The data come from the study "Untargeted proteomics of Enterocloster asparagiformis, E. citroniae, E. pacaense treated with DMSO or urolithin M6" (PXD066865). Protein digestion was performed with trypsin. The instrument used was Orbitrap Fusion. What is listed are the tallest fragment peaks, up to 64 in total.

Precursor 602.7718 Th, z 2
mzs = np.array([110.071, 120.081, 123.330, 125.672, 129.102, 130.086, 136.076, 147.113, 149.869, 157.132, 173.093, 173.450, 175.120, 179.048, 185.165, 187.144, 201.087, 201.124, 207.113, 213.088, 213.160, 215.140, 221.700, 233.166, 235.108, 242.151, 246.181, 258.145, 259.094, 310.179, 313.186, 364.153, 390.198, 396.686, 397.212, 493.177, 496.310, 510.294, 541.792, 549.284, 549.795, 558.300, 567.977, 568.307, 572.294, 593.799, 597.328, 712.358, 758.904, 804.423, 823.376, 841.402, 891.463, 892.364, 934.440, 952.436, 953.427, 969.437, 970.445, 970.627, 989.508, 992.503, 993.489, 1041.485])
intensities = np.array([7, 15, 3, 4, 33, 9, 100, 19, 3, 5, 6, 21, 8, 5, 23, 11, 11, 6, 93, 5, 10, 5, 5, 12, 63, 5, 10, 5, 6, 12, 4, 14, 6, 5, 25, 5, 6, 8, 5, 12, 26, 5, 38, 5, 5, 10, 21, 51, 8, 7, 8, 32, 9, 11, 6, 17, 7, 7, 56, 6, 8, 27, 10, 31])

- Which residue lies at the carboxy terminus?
  K (lysine).

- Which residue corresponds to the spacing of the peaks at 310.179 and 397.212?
  The interval measures 87.033 and matches serine (S), residue mass 87.032.

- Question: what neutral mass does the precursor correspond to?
  That works out to 1203.529 Da: (m/z − 1.00728) × 2.

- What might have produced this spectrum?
  YAEEN(deam)SISYK
Certainty: almost certain, 99%

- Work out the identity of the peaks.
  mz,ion
147.113,y1 +K
310.179,y2 +Y
397.212,y3 +S
510.294,y4 +I
597.328,y5 +S
712.358,y6 +N(deam)
841.402,y7 +E
970.445,y8 +E
1041.485,y9 +A
235.108,b2 +YA
364.153,b3 +E
129.102,y1-H2O
130.086,y1-NH3
952.436,y8-H2O
953.427,y8-NH3
207.113,a2
173.093,int AE-CO
201.087,int AE
201.124,int SI
259.094,int EE
136.076,immonium Y

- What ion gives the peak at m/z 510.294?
  m/z 510.294 corresponds to y4, i.e. the last 4 residues (ISYK), charge 1+.